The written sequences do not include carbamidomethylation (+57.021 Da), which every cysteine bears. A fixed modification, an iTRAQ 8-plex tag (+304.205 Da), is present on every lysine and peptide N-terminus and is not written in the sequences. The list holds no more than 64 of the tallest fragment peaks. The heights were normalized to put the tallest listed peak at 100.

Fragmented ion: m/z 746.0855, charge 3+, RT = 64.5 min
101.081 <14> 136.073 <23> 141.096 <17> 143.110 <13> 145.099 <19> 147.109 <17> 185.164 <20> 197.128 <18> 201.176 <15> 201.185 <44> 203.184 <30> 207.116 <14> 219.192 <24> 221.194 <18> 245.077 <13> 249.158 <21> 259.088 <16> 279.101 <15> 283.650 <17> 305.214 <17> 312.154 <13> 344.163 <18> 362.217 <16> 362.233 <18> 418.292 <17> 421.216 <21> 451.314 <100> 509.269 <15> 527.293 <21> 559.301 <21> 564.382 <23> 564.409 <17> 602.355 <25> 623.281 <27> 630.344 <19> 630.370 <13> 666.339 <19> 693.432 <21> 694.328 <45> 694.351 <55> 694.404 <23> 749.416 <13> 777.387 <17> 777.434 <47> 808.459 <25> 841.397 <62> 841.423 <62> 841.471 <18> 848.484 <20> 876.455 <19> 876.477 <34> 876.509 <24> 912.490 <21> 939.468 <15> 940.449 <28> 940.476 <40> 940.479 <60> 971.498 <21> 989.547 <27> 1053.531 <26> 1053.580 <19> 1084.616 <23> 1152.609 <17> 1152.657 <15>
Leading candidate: GM(ox)GGAFVLVLYDEIK
Confidence in the match: high
Mods: oxidation on M2
Monoisotopic mass: 2235.2435 Da
Error: -3.9 ppm
Backbone bonds with an ion: 11 of 14
Observed mass: 2235.235 Da
Stretches of unproven order: G3-A5, L10-Y11
Assignments: 305.214 [whole tag]; 362.233 [b1]; 451.314 [y1]; 509.269 [b2]; 564.409 [y2]; 693.432 [y3]; 694.351 [b5]; 808.459 [y4]; 841.423 [b6]; 912.490 [a7]; 940.479 [b7]; 1053.580 [b8]; 1084.616 [y6]; 1152.657 [b9]

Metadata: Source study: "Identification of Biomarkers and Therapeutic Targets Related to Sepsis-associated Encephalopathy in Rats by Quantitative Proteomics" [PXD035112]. The sample derives from Rattus norvegicus. Sample conditions: strain: Sprague-Dawley; material: whole brain tissue; time: 24 h after surgery; mixed groups: cecal ligation and puncture sepsis and sham surgery. The enzyme used for digestion was trypsin. Mass spectrometer: TripleTOF 5600.